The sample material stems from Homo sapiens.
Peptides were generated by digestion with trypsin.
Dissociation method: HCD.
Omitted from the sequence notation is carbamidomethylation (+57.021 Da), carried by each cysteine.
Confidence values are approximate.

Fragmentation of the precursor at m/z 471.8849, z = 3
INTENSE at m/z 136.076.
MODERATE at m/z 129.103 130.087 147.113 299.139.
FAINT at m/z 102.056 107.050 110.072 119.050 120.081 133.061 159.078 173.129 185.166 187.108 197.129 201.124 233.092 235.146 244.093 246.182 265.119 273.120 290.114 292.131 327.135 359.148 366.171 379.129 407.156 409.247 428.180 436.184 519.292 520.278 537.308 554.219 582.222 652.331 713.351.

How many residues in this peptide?
It contains 11 residues.

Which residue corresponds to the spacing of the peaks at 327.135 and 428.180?
Subtraction gives 101.045, which matches the residue mass of threonine (T) (101.048).

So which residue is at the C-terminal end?
Lysine [K].

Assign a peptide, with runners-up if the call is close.
YYTGNYDQYVK (confident, 99%)

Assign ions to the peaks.
y1-H2O 129.103 | y1-NH3 130.087 | imm(Y) 136.076 | y1 147.113 | int(TG) 159.078 | int(DQ) 244.093 | y2 246.182 | int(YT) 265.119 | int(TGN) 273.120 | int(QY) 292.131 | a2 299.139 | b2 327.135 | int(YDQ) 407.156 | y3 409.247 | b3 428.180 | int(YTGN) 436.184 | y4-H2O 519.292 | y4-NH3 520.278 | y4 537.308 | b5-NH3 582.222 | y5 652.331